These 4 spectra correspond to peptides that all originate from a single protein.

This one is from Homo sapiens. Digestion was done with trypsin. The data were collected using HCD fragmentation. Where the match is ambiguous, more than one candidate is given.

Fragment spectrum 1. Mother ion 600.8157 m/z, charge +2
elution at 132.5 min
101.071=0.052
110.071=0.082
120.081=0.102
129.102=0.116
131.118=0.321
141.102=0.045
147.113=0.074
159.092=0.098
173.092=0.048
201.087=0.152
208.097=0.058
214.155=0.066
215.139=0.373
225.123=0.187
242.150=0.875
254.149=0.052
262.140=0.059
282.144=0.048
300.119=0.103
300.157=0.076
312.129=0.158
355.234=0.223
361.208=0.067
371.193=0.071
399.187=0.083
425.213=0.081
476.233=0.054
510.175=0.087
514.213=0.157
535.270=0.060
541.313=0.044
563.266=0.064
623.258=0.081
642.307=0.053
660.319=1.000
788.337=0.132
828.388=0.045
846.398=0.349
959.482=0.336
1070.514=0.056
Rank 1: LQLWPSDVDK (near certain, 99%)
Identified fragments: 101.071: Imm-Q, 129.102: y1-H2O, 147.113: y1, 159.092: Imm-W, 214.155: a2, 225.123: b2-NH3, 242.150: b2, 262.140: y2, 300.119: internal PSD, 355.234: b3, 361.208: y3, 399.187: internal PSDV, 476.233: y4, 514.213: internal PSDVD, 535.270: y9-H2O²⁺, 541.313: b4, 563.266: y5, 642.307: y6-H2O, 660.319: y6, 828.388: y7-H2O, 846.398: y7, 959.482: y8, 1070.514: y9-NH3

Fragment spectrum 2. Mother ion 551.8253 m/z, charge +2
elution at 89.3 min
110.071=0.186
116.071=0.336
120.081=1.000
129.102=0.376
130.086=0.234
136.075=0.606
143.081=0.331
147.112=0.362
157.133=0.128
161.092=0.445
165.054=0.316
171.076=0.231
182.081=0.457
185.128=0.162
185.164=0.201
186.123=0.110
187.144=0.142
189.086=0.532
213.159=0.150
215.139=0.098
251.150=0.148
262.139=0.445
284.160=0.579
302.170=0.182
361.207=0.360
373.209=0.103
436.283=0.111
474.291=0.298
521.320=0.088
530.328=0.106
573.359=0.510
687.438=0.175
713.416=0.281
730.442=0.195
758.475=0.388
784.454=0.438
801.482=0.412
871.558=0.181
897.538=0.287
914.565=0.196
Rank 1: STLAR(cit)VIVDK (very likely, 90%)
Identified fragments: 129.102: y1-H2O, 130.086: y1-NH3, 147.112: y1, 157.133: internal LA-CO, 161.092: a2, 171.076: b2-H2O, 185.128: internal LA, 185.164: internal VI-CO, 187.144: internal TL-CO, 189.086: b2, 213.159: internal VI, 215.139: internal TL, 262.139: y2, 284.160: b3-H2O, 302.170: b3, 361.207: y3, 373.209: b4, 474.291: y4, 573.359: y5, 713.416: y6-NH3, 730.442: y6, 784.454: y7-NH3, 801.482: y7, 897.538: y8-NH3, 914.565: y8

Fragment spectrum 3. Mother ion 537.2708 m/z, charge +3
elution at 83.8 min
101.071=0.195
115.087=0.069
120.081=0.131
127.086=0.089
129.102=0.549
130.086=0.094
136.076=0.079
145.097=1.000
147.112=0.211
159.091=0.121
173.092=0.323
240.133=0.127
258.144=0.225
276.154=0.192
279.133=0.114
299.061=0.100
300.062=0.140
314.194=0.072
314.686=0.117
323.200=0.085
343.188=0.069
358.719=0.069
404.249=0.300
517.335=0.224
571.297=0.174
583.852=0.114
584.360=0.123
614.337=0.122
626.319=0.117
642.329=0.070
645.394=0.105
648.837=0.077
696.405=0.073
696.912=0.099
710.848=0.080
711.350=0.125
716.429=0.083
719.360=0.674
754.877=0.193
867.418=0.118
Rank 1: TAWRLDC(triox)AQLKEK (very likely, 85%)
Identified fragments: 101.071: Imm-Q, 129.102: y1-H2O, 130.086: y1-NH3, 145.097: a2, 147.112: y1, 159.091: Imm-W, 173.092: b2, 258.144: y2-H2O, 276.154: y2, 314.194: y5-H2O²⁺, 314.686: b5²⁺, 323.200: y5²⁺, 343.188: internal WR, 358.719: y6²⁺, 404.249: y3, 517.335: y4, 571.297: internal WRLD, 626.319: y10²⁺, 645.394: y5, 710.848: y11-NH3²⁺, 711.350: y11-NH3²⁺ iso1, 716.429: y6, 719.360: y11²⁺, 754.877: y12²⁺, 867.418: y7

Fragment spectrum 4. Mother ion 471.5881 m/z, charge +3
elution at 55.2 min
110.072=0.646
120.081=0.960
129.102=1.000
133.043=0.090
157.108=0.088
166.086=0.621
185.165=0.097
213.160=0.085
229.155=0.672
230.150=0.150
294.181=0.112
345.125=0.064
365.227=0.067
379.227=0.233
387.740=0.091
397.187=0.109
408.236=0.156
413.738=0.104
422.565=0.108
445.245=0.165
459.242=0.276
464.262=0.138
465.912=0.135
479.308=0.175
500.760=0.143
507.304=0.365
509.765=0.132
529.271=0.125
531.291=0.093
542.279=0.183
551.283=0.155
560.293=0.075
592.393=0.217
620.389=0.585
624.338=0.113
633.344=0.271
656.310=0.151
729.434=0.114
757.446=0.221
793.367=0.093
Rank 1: RPPGVLHC(cam)TTKF (near certain, 99%)
Identified fragments: 110.072: Imm-H, 120.081: Imm-F, 133.043: Imm-C(cam), 166.086: y1, 185.165: internal VL-CO, 213.160: internal VL, 230.150: internal TK, 294.181: y2, 379.227: b7²⁺, 397.187: y6²⁺, 408.236: b4, 459.242: b8²⁺, 465.912: prec-NH3³⁺, 479.308: a5, 500.760: b9-H2O²⁺, 507.304: b5, 509.765: b9²⁺, 551.283: b10-H2O²⁺, 560.293: b10²⁺, 592.393: a6, 620.389: b6, 624.338: b11²⁺, 656.310: y5, 757.446: b7, 793.367: y6

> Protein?
2',3'-cyclic-nucleotide 3'-phosphodiesterase (CNP, P09543).

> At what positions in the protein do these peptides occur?
STLARVIVDK (64-73), TAWRLDCAQLKEK (152-164), RPPGVLHCTTKF (245-256), LQLWPSDVDK (307-316).

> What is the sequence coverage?
45 out of 421 residues (11%).